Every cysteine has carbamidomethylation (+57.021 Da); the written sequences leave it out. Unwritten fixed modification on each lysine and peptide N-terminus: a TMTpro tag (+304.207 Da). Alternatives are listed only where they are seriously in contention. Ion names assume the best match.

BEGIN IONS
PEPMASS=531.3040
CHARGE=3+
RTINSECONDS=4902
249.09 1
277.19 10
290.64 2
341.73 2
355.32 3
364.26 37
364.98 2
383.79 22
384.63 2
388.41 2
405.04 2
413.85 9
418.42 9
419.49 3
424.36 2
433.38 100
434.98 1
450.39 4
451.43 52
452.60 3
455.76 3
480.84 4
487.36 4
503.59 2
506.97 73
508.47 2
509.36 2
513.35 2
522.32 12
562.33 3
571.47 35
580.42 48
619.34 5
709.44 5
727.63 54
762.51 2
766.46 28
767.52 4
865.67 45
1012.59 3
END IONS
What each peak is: y1 +K at 451.43, y2 +E at 580.42, y3 +F at 727.63, y3++ at 364.26, y4++ +V at 413.85, y5++ +F at 487.36, b3 +GEQ at 619.34, b4 +F at 766.46, b4++ at 383.79, b5 +V at 865.67, b6 +F at 1012.59, b6++ at 506.97, b7++ +E at 571.47, y3-H2O at 709.44, b5-H2O++ at 424.36, b5++ or y1-H2O at 433.38, y1 isotope at 452.60, b4 isotope at 767.52
Leading candidate: GEQFVFEK 0.99
Monoisotopic mass: 1590.8903 Da
Precursor mass error: -0.1 ppm
Protein match: Beta-crystallin B2 (Crybb2, P62696)
Location: 69-76
Precursor neutral mass: 1590.890 Da

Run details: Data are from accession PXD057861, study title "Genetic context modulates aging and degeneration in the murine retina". Species: Mus musculus. Proteolysis was carried out with trypsin. The peptide ions were fragmented by CID; the mass spectrometer was Orbitrap Eclipse. Low-resolution MS/MS; allow 0.5 m/z on fragment masses.